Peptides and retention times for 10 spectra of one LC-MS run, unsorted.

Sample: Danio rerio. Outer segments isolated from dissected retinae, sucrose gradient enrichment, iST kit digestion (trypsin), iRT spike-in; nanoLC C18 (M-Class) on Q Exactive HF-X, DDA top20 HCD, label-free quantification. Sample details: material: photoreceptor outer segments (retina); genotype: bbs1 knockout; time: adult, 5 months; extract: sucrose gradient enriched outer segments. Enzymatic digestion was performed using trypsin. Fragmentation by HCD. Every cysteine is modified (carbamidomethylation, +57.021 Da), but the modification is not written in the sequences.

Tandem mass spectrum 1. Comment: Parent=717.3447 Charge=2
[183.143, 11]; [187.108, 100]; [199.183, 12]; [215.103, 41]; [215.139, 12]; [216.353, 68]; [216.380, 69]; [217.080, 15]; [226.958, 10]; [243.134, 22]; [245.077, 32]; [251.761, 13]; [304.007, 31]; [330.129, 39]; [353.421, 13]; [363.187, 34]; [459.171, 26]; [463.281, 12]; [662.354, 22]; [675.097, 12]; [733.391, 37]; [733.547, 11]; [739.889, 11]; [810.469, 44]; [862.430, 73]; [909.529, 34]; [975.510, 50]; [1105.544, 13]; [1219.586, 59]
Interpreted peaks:
y3+ 363.187
y5+ 662.354
y6+ 733.391
y7+ 862.430
y8+ 975.510
y10+ 1219.586
b2+ 215.103
b3+ 330.129
b4+ 459.171
a2+ 187.108
int(EI-CO) 215.139
int(SE) 217.080
int(EI) 243.134
int(DE) 245.077
Peptide: DVDEIEAWISEK
Est. probability: 0.99
tR = 91.2 min

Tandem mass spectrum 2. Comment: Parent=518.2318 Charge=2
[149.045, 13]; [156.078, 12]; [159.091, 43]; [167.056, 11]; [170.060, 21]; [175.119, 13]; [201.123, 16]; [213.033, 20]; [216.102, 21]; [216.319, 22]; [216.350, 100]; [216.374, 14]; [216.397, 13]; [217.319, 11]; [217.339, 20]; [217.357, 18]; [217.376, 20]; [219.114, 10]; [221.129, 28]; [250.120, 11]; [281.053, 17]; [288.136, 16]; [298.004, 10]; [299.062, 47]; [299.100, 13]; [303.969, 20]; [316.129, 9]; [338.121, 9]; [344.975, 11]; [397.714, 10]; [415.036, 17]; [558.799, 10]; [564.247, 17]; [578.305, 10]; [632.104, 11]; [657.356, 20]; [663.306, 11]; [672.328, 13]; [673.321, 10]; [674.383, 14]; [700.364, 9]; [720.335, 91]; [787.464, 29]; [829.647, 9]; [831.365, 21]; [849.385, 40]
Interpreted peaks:
y1+ 175.119
y4+ 564.247
y5+ 663.306
y6+ 720.335
y7+ 849.385
b2+ 316.129
y7-H2O+ 831.365
a2+ 288.136
W immonium 159.091
Peptide: WEGVEMER
Est. probability: 0.99
tR = 43.8 min

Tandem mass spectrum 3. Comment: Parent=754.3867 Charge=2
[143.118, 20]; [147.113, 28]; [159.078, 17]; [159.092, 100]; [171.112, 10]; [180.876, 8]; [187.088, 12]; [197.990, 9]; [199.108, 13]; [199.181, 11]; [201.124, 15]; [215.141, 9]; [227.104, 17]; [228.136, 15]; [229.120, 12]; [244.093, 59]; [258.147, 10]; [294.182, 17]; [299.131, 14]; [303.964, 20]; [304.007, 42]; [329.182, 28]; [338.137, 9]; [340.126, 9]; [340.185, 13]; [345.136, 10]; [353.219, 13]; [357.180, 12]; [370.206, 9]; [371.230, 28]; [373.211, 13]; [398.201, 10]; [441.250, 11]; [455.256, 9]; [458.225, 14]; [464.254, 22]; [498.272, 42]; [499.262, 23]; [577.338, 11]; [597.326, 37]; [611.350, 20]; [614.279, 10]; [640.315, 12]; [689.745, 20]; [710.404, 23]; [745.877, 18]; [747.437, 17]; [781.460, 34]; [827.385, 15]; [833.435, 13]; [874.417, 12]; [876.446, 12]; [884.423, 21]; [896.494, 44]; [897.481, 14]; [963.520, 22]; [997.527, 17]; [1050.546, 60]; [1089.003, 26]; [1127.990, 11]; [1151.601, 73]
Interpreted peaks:
y1+ 147.113
y4+ 464.254
y5+ 577.338
y7+ 747.437
y9+ 963.520
y10+ 1050.546
y11+ 1151.601
b3+ 244.093
b4+ 357.180
b5+ 458.225
b7-H2O+ 614.279
a4+ 329.182
p-NH3++ 745.877
int(GILS) 371.230
Peptide: AGDITSSEGILSVMK
Est. probability: 0.99
tR = 79.5 min

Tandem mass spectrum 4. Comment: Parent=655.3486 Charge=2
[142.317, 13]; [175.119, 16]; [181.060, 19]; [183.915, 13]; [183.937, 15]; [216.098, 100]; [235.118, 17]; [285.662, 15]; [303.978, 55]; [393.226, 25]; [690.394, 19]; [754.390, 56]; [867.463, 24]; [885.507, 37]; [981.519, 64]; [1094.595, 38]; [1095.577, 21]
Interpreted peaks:
y1+ 175.119
y3+ 393.226
y6+ 754.390
y7+ 867.463
y8+ 981.519
y9+ 1094.595
b2+ 216.098
Peptide: SQINLVFDFAR
Est. probability: 0.99
tR = 95.5 min

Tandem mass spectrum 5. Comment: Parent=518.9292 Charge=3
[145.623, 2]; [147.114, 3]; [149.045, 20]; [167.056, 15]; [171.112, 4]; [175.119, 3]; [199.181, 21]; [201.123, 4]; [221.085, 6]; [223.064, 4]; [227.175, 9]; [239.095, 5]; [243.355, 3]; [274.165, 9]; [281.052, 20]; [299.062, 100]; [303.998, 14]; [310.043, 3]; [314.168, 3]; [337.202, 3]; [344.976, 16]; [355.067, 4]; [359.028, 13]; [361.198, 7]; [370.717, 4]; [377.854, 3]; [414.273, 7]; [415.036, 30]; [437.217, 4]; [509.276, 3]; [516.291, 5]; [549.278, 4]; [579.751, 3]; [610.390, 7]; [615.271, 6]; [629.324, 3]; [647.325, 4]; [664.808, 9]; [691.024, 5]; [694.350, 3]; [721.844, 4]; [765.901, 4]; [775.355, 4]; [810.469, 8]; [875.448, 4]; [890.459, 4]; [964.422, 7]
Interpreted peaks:
y1+ 175.119
y4+ 516.291
y5+ 647.325
y8+ 964.422
y10++ 579.751
y11++ 615.271
y12++ 664.808
b2+ 227.175
a2+ 199.181
Peptide: IIVAGHSDDMPFPR
Est. probability: 0.99
tR = 60.9 min

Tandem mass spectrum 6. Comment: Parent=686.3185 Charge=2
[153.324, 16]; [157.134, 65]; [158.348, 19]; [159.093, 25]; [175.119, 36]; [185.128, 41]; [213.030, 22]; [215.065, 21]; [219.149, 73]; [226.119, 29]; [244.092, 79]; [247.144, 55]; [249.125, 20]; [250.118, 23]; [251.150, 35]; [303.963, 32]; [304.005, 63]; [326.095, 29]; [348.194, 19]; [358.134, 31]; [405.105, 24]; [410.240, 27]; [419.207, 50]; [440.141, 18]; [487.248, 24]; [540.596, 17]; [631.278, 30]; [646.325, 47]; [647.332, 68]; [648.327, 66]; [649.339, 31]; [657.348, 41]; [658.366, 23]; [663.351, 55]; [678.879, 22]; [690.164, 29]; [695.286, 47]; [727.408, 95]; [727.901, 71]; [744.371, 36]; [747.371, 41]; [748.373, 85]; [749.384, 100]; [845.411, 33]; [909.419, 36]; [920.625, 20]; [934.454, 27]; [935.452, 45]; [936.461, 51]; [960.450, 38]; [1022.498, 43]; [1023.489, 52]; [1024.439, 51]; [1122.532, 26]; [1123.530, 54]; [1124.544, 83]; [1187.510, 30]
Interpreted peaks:
y1+ 175.119
y3+ 419.207
y5+ 695.286
y7+ 909.419
y8+ 1024.439
y9+ 1187.510
b2+ 185.128
b3+ 348.194
y6-CH4SO+ 744.371
y8-CH4SO+ 960.450
a2+ 157.134
Peptide: ALYDTLEM[Oxidation]PM[Oxidation]R
Est. probability: 0.99
tR = 52.5 min

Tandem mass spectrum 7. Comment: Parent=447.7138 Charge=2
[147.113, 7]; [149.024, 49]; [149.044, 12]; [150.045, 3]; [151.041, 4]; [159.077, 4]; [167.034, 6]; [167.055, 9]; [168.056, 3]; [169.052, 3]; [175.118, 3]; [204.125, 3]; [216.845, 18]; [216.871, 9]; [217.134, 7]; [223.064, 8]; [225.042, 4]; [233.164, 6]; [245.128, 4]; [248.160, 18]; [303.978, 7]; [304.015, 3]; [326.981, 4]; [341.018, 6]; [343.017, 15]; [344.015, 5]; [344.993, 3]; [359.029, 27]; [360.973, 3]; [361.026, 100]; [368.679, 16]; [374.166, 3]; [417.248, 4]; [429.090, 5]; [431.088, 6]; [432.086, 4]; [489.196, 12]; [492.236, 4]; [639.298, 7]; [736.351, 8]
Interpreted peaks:
y1+ 147.113
y2+ 248.160
y5+ 639.298
y6+ 736.351
y6++ 368.679
b2+ 159.077
Peptide: SAPFEDTK
Est. probability: 0.98
tR = 25.7 min

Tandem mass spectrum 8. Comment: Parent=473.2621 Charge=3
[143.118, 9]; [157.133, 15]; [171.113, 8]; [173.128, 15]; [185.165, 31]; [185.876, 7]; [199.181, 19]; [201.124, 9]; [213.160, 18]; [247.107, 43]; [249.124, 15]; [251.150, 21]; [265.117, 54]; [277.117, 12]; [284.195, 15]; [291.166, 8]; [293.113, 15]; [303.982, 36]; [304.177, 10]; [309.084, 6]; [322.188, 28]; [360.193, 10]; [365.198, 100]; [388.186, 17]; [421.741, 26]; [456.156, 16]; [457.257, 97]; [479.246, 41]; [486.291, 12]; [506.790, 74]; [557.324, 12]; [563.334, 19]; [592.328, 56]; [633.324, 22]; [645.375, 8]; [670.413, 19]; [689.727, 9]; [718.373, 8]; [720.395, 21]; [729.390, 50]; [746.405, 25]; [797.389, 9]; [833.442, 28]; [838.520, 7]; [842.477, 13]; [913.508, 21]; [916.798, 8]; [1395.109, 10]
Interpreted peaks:
y3+ 291.166
y5+ 479.246
y6+ 592.328
y7+ 729.390
y7++ 365.198
y8+ 842.477
y8++ 421.741
y9+ 913.508
y9++ 457.257
y10++ 506.790
y11++ 563.334
b2+ 293.113
b3-H2O+ 388.186
a2+ 265.117
int(VA-CO) 143.118
int(VA) 171.113
int(IV-CO) 185.165
int(IV) 213.160
int(LH) 251.150
int(IVA) 284.195
int(ALH) 322.188
Peptide: EYIVALHLTSSGK
Est. probability: 0.99
tR = 63.8 min

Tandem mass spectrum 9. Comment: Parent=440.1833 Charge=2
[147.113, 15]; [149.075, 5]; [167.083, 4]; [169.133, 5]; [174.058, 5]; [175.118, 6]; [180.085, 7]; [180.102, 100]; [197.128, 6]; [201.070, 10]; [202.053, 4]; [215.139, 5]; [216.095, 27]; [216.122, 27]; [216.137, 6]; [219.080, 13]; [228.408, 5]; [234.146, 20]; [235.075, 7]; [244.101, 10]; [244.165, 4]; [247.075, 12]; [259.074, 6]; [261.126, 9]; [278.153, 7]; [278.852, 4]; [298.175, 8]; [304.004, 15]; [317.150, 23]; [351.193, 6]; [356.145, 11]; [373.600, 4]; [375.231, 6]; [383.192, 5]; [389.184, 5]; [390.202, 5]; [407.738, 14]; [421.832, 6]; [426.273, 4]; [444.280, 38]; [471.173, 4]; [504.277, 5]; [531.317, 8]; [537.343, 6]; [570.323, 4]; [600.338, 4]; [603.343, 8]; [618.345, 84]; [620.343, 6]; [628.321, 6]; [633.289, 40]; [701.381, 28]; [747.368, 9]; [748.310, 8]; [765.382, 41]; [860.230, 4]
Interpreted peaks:
y1+ 147.113
y2+ 278.153
y5+ 633.289
y5++ 317.150
y6+ 748.310
b2+ 247.075
y2-NH3+ 261.126
y3-H2O+ 389.184
a2+ 219.080
Peptide: MDPEEMK
Est. probability: 0.85
Alternative assignments: something unlisted (0.15)
tR = 25.4 min

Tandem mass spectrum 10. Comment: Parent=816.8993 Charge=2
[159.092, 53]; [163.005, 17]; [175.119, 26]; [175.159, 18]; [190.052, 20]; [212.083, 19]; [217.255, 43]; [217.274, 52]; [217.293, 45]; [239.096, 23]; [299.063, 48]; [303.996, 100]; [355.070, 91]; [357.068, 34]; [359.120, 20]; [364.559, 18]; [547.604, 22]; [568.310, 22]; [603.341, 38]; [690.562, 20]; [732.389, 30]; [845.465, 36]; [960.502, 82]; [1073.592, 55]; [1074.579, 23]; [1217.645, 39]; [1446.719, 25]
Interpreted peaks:
y1+ 175.119
y5+ 603.341
y6+ 732.389
y7+ 845.465
y8+ 960.502
y9+ 1073.592
y11+ 1217.645
y14+ 1446.719
W immonium 159.092
Peptide: WGGDGSLDLEDSLIR
Est. probability: 0.99
tR = 88.5 min